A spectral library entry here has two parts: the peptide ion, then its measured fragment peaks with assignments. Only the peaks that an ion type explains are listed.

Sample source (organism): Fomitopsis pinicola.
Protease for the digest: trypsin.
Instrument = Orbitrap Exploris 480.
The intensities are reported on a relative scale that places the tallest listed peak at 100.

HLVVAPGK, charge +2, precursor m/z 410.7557
- 129.102 | 49 "y1-H2O"
- 130.086 | 27 "y1-NH3"
- 147.113 | 43 "y1"
- 186.124 | 11 "y2-H2O"
- 204.134 | 27 "y2"
- 223.155 | 68 "a2"
- 251.150 | 77 "b2"
- 283.174 | 15 "y3-H2O"
- 301.188 | 100 "y3"
- 332.209 | 13 "b3-H2O"
- 350.217 | 21 "b3"
- 372.223 | 22 "y4"
- 449.289 | 19 "b4"
- 492.326 | 10 "a5"
- 520.324 | 18 "b5"
- 570.361 | 17 "y6"
- 683.449 | 14 "y7"
Chance of being right: 99%

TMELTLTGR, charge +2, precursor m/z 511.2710
- 175.119 | 19 "y1"
- 205.100 | 89 "a2"
- 233.094 | 46 "b2"
- 333.188 | 14 "y3"
- 362.138 | 17 "b3"
- 446.272 | 15 "y4"
- 547.321 | 45 "y5"
- 660.403 | 49 "y6"
- 771.432 | 16 "y7-H2O"
- 789.445 | 100 "y7"
Chance of being right: 99%

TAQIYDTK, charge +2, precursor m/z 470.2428
- 129.102 | 51 "y1-H2O"
- 136.076 | 20 "Y immonium"
- 145.097 | 100 "a2"
- 147.113 | 24 "y1"
- 173.093 | 41 "b2"
- 230.153 | 9 "y2-H2O"
- 248.161 | 68 "y2"
- 301.151 | 15 "b3"
- 363.189 | 18 "y3"
- 375.195 | 13 "y6-H2O²⁺"
- 526.251 | 31 "y4"
- 639.337 | 28 "y5"
- 749.384 | 12 "y6-H2O"
- 750.374 | 24 "y6-NH3"
- 767.393 | 23 "y6"
- 838.440 | 8 "y7"
Chance of being right: 99%

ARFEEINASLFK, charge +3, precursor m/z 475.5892
- 120.081 | 23 "F immonium"
- 129.102 | 14 "y1-H2O"
- 130.086 | 8 "y1-NH3"
- 147.113 | 20 "y1"
- 158.093 | 6 "internal NA-CO"
- 173.129 | 3 "internal SL-CO"
- 186.087 | 7 "internal NA"
- 201.124 | 5 "internal SL"
- 211.120 | 13 "b2-NH3"
- 228.146 | 11 "b2"
- 249.124 | 3 "internal FE-CO"
- 252.632 | 2 "b4²⁺"
- 254.150 | 7 "internal ASL-H2O"
- 255.109 | 11 "internal NAS-H2O"
- 272.159 | 2 "internal ASL"
- 273.120 | 4 "internal NAS"
- 276.171 | 4 "y2-H2O"
- 277.117 | 3 "internal FE"
- 294.182 | 32 "y2"
- 317.157 | 2 "b5²⁺"
- 347.220 | 3 "a3"
- 358.191 | 2 "b3-NH3"
- 375.215 | 6 "b3"
- 407.265 | 9 "y3"
- 494.299 | 19 "y4"
- 504.256 | 35 "b4"
- 565.335 | 19 "y5"
- 605.304 | 30 "a5"
- 615.292 | 4 "b5-H2O"
- 633.299 | 100 "b5"
- 661.361 | 2 "y6-H2O"
- 662.349 | 12 "y6-NH3"
- 679.378 | 36 "y6"
- 718.387 | 6 "a6"
- 728.371 | 2 "b6-H2O"
- 746.384 | 17 "b6"
- 832.428 | 2 "a7"
- 860.431 | 7 "b7"
Chance of being right: 99%